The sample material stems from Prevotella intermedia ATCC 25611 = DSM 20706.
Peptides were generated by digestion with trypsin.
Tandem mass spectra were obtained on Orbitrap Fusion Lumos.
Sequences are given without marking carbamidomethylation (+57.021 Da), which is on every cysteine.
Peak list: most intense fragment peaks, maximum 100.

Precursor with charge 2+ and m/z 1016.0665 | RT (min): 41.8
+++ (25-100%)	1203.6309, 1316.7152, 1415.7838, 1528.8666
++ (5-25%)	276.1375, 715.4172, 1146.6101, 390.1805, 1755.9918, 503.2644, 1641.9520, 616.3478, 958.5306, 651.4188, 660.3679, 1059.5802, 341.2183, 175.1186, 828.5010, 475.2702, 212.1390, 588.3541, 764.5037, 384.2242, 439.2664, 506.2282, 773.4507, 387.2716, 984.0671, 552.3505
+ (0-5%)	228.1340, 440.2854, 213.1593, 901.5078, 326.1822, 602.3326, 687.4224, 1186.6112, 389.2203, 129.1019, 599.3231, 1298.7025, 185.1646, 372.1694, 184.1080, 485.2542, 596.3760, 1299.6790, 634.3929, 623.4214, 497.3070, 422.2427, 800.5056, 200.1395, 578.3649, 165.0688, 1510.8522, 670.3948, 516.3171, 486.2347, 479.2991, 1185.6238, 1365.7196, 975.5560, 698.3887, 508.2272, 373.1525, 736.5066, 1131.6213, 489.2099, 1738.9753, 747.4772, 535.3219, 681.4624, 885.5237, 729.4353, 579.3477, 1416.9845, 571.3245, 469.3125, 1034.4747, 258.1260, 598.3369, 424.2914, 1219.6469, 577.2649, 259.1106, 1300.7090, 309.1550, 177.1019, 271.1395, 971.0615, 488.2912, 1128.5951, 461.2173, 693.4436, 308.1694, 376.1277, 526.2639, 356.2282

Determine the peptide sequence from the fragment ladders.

In neutral form, the 2+ precursor at m/z 1016.0665 has a mass of 2030.118 Da.

Reading from the C-terminal end, the y series starts at water plus a proton (19.018):
y1 175.1186: +156.1008 = R
y3 387.2716: +212.1530 = tentatively L/I + V, order unknown
y4 516.3171: +129.0455 = E
y6 660.3679: +144.0508 = tentatively G + S, order unknown
y7 773.4507: +113.0828 = L/I
y8 901.5078: +128.0571 = Q
y9 958.5306: +57.0228 = G
y10 1059.5802: +101.0496 = T
y11 1146.6101: +87.0299 = S
y12 1203.6309: +57.0208 = G
y13 1316.7152: +113.0843 = L/I
y14 1415.7838: +99.0686 = V
y15 1528.8666: +113.0828 = L/I
y16 1641.9520: +113.0854 = L/I
y17 1755.9918: +114.0398 = N
End of the y ladder to MH+: 275.13 = tentatively F + Q, or K + M(+15.99), order unknown

Starting from a proton (1.007), the b series reads from the N-terminus:
b2 276.1375: +275.1302 = tentatively F + Q, or K + M(+15.99), order unknown
b3 390.1805: +114.0430 = N
b4 503.2644: +113.0839 = L/I
b5 616.3478: +113.0834 = L/I
b6 715.4172: +99.0694 = V
b7 828.5010: +113.0838 = L/I
b8 885.5237: +57.0227 = G

Result: (275.1302 Da)NLLVLGSTGQL(144.0508 Da)E(212.1530 Da)R, incomplete where a mass is shown. I and L are not distinguished.

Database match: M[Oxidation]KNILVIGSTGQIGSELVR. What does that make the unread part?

The gap of 275.1302 is M[Oxidation]K, calculated 275.130.
The gap of 144.0508 is GS, calculated 144.053.
The gap of 212.1530 is LV, calculated 212.152.
Whole peptide: calculated 2030.119 Da, measured 2030.118.

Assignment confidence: 0.99
Annotated peaks:
* 175.1186 = y_1
* 185.1646 = internal LV-CO
* 200.1395 = internal NI-CO
* 212.1390 = b_2-CH4SO
* 213.1593 = internal LV
* 228.1340 = internal NI
* 258.1260 = b_2-H2O
* 259.1106 = b_2-NH3
* 276.1375 = b_2
* 326.1822 = b_3-CH4SO
* 341.2183 = internal NIL
* 356.2282 = internal KNI
* 372.1694 = b_3-H2O
* 373.1525 = b_3-NH3
* 387.2716 = y_3
* 390.1805 = b_3
* 439.2664 = b_4-CH4SO
* 440.2854 = internal NILV
* 469.3125 = internal KNIL
* 475.2702 = a_4
* 485.2542 = b_4-H2O
* 486.2347 = b_4-NH3
* 503.2644 = b_4
* 516.3171 = y_4
* 552.3505 = b_5-CH4SO
* 588.3541 = a_5
* 598.3369 = b_5-H2O
* 599.3231 = b_5-NH3
* 616.3478 = b_5
* 651.4188 = b_6-CH4SO
* 660.3679 = y_6
* 687.4224 = a_6
* 698.3887 = b_6-NH3
* 715.4172 = b_6
* 764.5037 = b_7-CH4SO
* 773.4507 = y_7
* 800.5056 = a_7
* 828.5010 = b_7
* 885.5237 = b_8
* 901.5078 = y_8
* 958.5306 = y_9
* 984.0671 = precursor-CH4SO++
* 1059.5802 = y_10
* 1128.5951 = y_11-H2O
* 1146.6101 = y_11
* 1185.6238 = y_12-H2O
* 1186.6112 = y_12-NH3
* 1203.6309 = y_12
* 1298.7025 = y_13-H2O
* 1299.6790 = y_13-NH3
* 1316.7152 = y_13
* 1415.7838 = y_14
* 1510.8522 = y_15-H2O
* 1528.8666 = y_15
* 1641.9520 = y_16
* 1738.9753 = y_17-NH3
* 1755.9918 = y_17